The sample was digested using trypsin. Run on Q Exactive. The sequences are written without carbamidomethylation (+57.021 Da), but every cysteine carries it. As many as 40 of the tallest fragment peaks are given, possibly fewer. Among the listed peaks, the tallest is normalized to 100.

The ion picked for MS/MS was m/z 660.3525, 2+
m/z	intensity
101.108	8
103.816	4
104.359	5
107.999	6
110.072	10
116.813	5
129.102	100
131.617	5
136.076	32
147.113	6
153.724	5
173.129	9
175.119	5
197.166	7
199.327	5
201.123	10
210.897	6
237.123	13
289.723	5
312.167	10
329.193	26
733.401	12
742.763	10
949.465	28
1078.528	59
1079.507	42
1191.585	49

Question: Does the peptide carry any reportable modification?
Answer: None.

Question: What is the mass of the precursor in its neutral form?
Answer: With 1.00728 as the proton mass, (m/z − 1.00728) × 2 = 1318.690 Da.

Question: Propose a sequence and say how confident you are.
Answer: KIESELQYPGR, almost certain

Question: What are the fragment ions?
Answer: 175.12 = y1, 329.19 = y3, 733.40 = y6, 949.47 = y8, 1078.53 = y9, 1191.59 = y10, 312.17 = y3-NH3, 101.11 = a1, 136.08 = Imm-Y

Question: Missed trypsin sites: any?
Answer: The missed-cleavage count is 1, with no cut after K1.

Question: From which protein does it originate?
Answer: Ribonuclease Y (rny, S6A3K1, Treponema pedis), residues 483 to 493.

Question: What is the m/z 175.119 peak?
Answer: The peak at m/z 175.119 is the ion y1, which here means the last residue (R), charge 1+.

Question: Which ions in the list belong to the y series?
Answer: y1, y3, y6, y8, y9 and y10.